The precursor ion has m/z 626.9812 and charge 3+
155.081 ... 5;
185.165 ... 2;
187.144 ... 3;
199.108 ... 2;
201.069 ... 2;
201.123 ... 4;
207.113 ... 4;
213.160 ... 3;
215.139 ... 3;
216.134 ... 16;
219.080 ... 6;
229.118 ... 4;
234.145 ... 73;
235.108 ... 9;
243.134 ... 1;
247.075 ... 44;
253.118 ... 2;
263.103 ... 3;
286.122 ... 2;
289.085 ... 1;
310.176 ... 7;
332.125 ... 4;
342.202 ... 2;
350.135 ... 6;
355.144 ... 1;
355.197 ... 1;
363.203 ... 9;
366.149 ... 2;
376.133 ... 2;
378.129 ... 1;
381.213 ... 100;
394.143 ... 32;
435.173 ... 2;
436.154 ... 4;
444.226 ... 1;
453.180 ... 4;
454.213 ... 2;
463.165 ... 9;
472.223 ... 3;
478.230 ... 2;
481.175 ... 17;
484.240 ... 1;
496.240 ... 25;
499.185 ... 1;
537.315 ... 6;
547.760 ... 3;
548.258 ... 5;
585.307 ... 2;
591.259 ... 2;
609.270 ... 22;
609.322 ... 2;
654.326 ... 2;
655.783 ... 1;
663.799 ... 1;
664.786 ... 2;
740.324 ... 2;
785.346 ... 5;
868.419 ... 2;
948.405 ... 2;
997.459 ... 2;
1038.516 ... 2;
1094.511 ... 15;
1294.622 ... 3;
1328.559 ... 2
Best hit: PGMSVISIPEKEWDYK (highly likely)
Molecular formula: C86H131N19O26S; Mass error: -0.8 ppm; Share of listed intensity explained: 10%; Protein match: YD repeat protein (Fjoh_0606, A5FMC0); Location: 2985-3000; Species: Flavobacterium johnsoniae
Marked peaks:
310.176	y2
740.324	y5
868.419	y6
997.459	y7
1094.511	y8
547.760	y8²⁺
1294.622	y10
155.081	b2
286.122	b3
472.223	b5
585.307	b6
355.144	b4-H2O
454.213	b5-H2O
654.326	b7-H2O
444.226	a5

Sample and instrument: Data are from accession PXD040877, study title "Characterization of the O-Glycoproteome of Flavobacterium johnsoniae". Sampled organism(s): Flavobacterium johnsoniae UW101. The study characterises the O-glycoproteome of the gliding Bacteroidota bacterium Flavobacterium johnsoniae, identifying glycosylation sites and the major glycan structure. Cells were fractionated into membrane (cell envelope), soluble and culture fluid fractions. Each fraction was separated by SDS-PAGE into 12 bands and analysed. Conditions of this sample: strain: UW101; extract: SDS-PAGE gel bands, trypsin digest. Digestion was done with trypsin. Instrument: Orbitrap Fusion Lumos.